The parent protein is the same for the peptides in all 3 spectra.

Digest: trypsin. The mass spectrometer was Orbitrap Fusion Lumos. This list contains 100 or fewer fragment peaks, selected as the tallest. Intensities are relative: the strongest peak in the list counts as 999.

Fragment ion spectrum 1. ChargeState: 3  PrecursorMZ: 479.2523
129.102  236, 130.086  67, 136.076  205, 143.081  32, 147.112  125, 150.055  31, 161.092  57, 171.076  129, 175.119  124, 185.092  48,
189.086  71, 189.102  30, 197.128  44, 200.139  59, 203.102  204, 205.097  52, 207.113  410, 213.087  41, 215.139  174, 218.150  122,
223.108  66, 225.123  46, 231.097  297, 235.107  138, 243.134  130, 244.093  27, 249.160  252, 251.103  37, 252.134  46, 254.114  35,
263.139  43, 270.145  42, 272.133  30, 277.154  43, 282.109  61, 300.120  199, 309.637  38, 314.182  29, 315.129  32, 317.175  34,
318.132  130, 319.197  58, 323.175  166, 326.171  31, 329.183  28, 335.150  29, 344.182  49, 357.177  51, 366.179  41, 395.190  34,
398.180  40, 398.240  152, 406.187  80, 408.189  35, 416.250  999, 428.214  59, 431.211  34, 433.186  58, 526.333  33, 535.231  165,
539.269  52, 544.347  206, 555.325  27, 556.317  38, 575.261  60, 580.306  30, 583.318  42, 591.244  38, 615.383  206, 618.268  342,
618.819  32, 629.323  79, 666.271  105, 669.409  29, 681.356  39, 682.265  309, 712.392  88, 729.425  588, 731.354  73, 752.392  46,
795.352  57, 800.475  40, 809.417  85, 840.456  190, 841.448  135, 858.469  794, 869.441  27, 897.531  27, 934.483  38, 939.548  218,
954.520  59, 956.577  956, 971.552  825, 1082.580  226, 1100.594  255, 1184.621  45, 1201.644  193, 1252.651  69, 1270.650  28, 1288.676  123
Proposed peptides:
  FSTELENAKPTAK | 0.99
Peak labels: y1-H2O 129.102, y1-NH3 130.086, y1 147.112, internal ST-CO 161.092, internal ST-H2O 171.076, internal ST 189.086, y2-H2O 200.139, internal TE-CO 203.102, a2 207.113, internal TE-H2O 213.087, internal EL-CO 215.139, y2 218.150, internal EL-H2O 225.123, internal TE 231.097, b2 235.107, internal EL 243.134, internal EN 244.093, internal PTA-H2O 252.134, internal PTA 270.145, internal STE-H2O 300.120, internal NAK 314.182, internal ENA 315.129, internal STE 318.132, y3 319.197, internal TEL-H2O 326.171, internal TEL 344.182, internal LEN 357.177, y4-H2O 398.240, y4 416.250, internal LENA 428.214, internal STEL 431.211, y5-H2O 526.333, y5 544.347, y6 615.383, y7-NH3 712.392, y7 729.425, y8-H2O 840.456, y8-NH3 841.448, y8 858.469, y9-NH3 954.520, y9 971.552, y10-H2O 1082.580, y10 1100.594, y11-NH3 1184.621, y11 1201.644, y12 1288.676

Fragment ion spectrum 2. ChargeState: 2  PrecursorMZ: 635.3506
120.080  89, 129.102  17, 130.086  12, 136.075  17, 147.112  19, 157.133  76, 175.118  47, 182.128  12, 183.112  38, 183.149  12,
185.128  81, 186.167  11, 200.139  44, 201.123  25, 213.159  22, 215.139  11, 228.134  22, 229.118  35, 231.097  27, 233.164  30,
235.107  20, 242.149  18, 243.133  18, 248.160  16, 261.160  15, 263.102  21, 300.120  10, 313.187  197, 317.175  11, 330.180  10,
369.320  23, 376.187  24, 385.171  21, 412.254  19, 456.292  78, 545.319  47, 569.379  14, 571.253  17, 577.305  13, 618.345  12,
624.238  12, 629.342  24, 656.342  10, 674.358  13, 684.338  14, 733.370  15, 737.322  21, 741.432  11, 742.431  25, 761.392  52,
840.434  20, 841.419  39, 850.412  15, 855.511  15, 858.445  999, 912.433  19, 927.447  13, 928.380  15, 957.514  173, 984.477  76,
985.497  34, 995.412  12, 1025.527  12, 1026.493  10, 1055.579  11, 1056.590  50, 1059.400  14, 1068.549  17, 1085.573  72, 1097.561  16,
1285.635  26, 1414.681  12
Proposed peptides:
  ALQVPSEAWLR | 0.99
Peak labels: a2 157.133, y1 175.118, b2 185.128, internal QV-CO 200.139, internal QV 228.134, internal LQ 242.149, b3 313.187, internal PSEA 385.171, b4 412.254, y4 545.319, internal PSEAW 571.253, y5 674.358, internal PSEAWL 684.338, y6 761.392, y7-H2O 840.434, y7-NH3 841.419, y7 858.445, y8 957.514, y9-NH3 1068.549, y9 1085.573
Likely co-fragmented peptide: LDFLESTLGGHDEQLTK [z=3] - y1 147.112, b2 229.118, y2 248.160, b3 376.187, y5 618.345, y6 733.370, y8 927.447, y9 984.477, y10 1097.561, y12 1285.635, y13 1414.681

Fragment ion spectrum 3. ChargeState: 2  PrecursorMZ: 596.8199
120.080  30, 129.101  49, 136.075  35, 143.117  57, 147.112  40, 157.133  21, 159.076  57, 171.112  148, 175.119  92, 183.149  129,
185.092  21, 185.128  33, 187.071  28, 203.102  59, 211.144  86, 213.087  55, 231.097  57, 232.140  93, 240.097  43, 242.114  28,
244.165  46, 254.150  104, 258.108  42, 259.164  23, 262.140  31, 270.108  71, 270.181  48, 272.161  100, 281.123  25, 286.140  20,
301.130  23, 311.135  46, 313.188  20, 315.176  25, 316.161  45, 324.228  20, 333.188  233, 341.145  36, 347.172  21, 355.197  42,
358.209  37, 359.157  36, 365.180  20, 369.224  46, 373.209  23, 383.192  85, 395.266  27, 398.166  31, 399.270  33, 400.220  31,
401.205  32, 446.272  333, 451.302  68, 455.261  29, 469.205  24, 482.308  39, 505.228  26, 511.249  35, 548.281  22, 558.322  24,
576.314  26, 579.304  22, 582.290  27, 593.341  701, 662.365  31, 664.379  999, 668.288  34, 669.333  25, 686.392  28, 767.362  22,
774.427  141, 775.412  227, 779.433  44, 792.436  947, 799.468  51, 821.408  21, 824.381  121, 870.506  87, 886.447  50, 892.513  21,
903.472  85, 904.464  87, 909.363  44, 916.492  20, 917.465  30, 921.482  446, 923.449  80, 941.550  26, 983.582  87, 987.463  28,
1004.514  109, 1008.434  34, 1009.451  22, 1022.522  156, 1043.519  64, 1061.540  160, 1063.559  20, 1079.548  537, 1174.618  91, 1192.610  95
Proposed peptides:
  LGTEQAFLTGR | 0.99
Peak labels: imm(F) 120.080, a2 143.117, internal GT 159.076, b2 171.112, y1 175.119, internal TE-CO 203.102, internal TE-H2O 213.087, internal TE 231.097, y2 232.140, internal EQ-H2O 240.097, a3 244.165, b3-H2O 254.150, internal EQ 258.108, b3 272.161, y3-H2O 315.176, y3-NH3 316.161, y3 333.188, internal TEQ-H2O 341.145, internal QAF 347.172, internal TEQ 359.157, a4 373.209, b4-H2O 383.192, b4 401.205, y4 446.272, b5-H2O 511.249, y5-NH3 576.314, b6-H2O 582.290, y5 593.341, y6 664.379, y7-H2O 774.427, y7-NH3 775.412, y7 792.436, y8-H2O 903.472, y8 921.482, y9-H2O 1004.514, y9 1022.522, y10-H2O 1061.540, y10 1079.548

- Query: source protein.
  Serine/threonine-protein phosphatase PGAM5, mitochondrial (g.17149, A0A1B6EXN2, Cuerna arida).

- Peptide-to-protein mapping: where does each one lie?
  FSTELENAKPTAK (72-84), LGTEQAFLTGR (110-120), ALQVPSEAWLR (229-239).

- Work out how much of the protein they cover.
  35 of 277 residues, which is 13%.